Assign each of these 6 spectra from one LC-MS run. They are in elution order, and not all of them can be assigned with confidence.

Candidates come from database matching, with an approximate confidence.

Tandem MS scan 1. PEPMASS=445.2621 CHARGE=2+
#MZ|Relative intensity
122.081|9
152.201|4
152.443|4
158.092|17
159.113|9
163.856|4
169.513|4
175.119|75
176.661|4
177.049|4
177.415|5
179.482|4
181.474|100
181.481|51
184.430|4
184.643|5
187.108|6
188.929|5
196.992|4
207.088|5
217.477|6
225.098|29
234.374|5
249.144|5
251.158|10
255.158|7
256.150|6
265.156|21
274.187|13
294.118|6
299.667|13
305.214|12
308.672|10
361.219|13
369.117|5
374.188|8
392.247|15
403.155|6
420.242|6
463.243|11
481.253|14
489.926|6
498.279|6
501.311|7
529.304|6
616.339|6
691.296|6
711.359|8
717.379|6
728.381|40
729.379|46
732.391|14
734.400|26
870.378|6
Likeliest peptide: (+42.01)-M(+15.99)LILSVR
Reliability: unlikely, 25%
Interpreted peaks:
| m/z | ion |
|---|---|
| 158.092 | y1-NH3 |
| 175.119 | y1 |
| 274.187 | y2 |
| 361.219 | y3 |
| 501.311 | a4 |
| 529.304 | b4 |
| 616.339 | b5 |

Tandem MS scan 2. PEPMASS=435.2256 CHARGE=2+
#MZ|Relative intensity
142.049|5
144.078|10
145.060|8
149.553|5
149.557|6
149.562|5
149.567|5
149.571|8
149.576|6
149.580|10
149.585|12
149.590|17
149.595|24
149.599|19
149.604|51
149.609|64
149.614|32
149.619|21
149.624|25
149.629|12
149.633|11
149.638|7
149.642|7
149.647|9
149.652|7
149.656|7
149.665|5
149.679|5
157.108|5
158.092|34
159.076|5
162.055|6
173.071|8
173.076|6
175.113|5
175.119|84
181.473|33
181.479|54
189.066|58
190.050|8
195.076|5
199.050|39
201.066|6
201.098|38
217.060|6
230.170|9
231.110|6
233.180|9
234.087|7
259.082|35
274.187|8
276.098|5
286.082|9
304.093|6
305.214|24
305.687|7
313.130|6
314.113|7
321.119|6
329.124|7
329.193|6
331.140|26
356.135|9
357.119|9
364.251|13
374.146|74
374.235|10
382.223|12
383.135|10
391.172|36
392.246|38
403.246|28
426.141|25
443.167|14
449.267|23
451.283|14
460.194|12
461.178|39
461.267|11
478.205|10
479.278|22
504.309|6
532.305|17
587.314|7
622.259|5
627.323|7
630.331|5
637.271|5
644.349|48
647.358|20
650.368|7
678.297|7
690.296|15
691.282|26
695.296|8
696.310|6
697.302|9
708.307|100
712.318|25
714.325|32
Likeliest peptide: not identified

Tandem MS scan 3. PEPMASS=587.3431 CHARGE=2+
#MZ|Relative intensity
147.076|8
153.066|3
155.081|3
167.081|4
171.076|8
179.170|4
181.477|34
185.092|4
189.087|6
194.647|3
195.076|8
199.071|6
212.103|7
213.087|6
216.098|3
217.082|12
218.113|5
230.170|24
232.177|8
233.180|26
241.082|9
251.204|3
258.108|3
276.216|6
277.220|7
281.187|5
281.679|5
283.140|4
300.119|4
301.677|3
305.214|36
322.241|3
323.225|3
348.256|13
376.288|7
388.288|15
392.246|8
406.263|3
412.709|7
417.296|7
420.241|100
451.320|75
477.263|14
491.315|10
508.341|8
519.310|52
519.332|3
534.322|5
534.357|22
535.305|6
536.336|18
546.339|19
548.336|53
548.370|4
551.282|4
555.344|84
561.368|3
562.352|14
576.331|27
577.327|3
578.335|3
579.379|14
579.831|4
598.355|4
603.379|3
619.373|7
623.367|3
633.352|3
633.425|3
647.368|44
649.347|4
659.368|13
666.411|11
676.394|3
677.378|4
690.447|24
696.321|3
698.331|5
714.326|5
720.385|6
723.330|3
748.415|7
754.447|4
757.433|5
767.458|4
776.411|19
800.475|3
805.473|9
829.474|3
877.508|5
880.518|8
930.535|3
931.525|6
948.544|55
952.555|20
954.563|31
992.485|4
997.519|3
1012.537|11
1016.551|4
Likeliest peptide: not identified

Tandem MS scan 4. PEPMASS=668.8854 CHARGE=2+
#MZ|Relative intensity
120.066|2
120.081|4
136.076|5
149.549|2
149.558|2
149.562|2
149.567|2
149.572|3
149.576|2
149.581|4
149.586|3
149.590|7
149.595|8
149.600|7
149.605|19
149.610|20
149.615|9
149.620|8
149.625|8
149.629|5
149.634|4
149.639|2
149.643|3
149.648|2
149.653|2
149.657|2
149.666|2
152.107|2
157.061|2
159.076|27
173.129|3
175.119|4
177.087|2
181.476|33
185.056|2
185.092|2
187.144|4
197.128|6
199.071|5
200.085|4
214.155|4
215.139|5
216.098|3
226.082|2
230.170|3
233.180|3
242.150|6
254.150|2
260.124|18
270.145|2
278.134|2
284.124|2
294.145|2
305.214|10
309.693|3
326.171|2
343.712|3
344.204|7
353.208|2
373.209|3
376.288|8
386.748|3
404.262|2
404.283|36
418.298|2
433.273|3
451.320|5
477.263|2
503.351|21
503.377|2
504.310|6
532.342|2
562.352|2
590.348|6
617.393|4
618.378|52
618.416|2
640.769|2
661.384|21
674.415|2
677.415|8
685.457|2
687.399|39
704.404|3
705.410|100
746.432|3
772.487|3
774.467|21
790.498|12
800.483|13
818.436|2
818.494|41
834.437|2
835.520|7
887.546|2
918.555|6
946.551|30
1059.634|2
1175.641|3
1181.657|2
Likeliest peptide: no peptide assigned

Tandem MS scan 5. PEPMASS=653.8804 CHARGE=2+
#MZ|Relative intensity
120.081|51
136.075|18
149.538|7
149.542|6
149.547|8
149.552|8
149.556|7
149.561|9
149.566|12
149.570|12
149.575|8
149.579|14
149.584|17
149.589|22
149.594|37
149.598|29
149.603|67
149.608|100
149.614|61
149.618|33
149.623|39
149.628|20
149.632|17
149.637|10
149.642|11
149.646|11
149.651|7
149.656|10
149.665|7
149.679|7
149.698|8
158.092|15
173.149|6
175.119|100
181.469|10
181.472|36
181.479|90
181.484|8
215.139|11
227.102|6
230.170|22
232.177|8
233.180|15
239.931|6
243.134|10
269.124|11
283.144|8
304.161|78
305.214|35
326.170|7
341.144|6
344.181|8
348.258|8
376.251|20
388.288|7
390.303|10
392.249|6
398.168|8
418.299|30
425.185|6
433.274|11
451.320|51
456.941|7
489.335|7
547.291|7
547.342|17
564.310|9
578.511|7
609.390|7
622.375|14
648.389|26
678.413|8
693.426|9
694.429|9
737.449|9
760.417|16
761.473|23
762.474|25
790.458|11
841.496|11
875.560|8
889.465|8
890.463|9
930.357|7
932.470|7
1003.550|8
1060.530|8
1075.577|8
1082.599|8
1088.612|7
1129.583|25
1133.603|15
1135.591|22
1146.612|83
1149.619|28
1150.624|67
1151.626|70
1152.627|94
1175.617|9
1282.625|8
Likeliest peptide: (+304.21)-LETLLEER
Reliability: possible, 60%
Interpreted peaks:
| m/z | ion |
|---|---|
| 158.092 | y1-NH3 |
| 175.119 | y1 |
| 304.161 | y2 |
| 305.214 | whole tag |
| 390.303 | a1 |
| 418.299 | b1 |
| 547.342 | b2 |
| 648.389 | b3 |
| 760.417 | y6 |
| 761.473 | b4 |
| 889.465 | y7 |
| 890.463 | y7+i |

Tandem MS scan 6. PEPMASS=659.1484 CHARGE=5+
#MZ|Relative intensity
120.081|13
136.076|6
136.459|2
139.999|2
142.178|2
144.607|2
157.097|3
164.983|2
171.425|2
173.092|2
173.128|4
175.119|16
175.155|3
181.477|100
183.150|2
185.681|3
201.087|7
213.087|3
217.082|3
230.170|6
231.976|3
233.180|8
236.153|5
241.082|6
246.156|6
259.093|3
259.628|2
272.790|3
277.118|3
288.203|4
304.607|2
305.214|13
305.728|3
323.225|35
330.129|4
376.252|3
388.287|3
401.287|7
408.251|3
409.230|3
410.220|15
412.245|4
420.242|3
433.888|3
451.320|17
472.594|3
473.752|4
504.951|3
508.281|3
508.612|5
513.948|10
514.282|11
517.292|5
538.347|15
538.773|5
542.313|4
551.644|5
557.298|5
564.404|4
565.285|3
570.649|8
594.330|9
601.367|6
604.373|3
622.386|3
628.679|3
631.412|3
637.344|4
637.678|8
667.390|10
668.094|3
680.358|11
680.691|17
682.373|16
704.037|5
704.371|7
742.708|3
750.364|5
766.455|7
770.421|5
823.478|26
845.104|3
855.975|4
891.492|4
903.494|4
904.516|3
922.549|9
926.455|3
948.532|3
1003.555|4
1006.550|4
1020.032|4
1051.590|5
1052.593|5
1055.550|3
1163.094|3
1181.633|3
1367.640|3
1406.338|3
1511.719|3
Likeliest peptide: no confident match

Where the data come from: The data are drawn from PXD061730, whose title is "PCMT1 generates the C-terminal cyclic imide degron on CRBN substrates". The study's record names Homo sapiens and Mus musculus. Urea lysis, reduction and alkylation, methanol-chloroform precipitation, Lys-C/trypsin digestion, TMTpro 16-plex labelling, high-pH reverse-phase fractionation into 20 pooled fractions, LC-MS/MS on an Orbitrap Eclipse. The proteins had been digested by trypsin. The spectra come from Orbitrap Eclipse, and fragmentation was by HCD.